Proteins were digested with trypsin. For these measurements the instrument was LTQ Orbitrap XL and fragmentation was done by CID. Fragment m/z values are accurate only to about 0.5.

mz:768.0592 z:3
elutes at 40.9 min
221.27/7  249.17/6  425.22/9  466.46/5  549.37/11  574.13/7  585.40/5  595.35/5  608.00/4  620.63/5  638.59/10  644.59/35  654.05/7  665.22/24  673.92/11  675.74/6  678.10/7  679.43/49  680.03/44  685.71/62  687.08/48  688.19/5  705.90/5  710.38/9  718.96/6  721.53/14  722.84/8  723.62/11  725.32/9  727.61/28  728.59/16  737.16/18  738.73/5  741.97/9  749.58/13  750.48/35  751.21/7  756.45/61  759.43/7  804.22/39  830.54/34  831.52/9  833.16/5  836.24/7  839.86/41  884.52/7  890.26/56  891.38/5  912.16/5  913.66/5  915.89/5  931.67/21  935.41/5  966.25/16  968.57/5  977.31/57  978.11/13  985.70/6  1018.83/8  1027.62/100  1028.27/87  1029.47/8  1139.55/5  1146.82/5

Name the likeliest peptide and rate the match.
TFTC[+71.0371]TAAYPESKTPLTATLSK
Reliability: fairly confident, 90%
Also possible: n/a

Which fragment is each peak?
620.63 y6
830.54 y8
931.67 y9
1146.82 y11
574.13 y11++
638.59 y12++
687.08 y13++
804.22 y15++
839.86 y16++
890.26 y17++
977.31 y18++
685.71 y19+++
249.17 b2
737.16 b13++
913.66 y9-H2O
1018.83 y19-H2O++
221.27 a2
1027.62 b9 or y19++
831.52 y8 isotope

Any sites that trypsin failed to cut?
The sequence shows 1: after K12.

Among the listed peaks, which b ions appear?
b2 and b13.